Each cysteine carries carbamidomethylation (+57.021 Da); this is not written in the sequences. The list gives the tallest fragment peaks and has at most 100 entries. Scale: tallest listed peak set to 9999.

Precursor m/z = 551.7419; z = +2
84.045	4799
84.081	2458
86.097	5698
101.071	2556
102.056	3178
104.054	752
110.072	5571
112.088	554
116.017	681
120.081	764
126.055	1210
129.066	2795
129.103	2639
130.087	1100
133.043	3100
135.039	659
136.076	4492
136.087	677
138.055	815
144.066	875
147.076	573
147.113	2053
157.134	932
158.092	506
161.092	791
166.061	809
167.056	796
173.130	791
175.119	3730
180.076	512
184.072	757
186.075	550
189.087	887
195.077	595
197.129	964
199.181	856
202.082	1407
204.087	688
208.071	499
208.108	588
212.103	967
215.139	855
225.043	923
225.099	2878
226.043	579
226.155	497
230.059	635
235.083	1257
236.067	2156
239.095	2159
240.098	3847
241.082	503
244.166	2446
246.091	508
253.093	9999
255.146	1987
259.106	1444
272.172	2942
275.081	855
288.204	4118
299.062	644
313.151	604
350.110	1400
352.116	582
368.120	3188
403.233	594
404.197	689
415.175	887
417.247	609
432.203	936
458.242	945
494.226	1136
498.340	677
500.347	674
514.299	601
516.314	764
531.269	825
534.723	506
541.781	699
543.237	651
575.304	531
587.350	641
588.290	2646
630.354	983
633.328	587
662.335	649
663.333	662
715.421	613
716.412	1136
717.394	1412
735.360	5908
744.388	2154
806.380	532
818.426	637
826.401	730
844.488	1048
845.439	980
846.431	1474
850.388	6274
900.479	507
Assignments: 253.09 = b2 | 850.39 = y7 | 735.36 = y6 | 110.07 = imm H | 175.12 = y1 | 368.12 = b3 | 133.04 = imm C(cam) | 272.17 = y2 | 225.10 = a2 | 588.29 = y5 | 255.15 = y2-NH3 | 350.11 = b3-H2O | 235.08 = b2-H2O | 494.23 = y8^2 | 432.20 = y3 | 415.18 = y3-NH3 | 531.27 = y4 | 120.08 = imm F | 112.09 = imm R-NH3 | 158.09 = y1-NH3
Top candidate: DHDFGVCPR
Assignment confidence: near certain, 99%
Molecular formula: C46H67N15O15S | Calculated monoisotopic mass: 1101.4662 Da | Mass error: +2.8 ppm | Measured neutral mass: 1101.469 Da

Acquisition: The protein sample was treated with trypsin for digestion. Fragmentation type: HCD.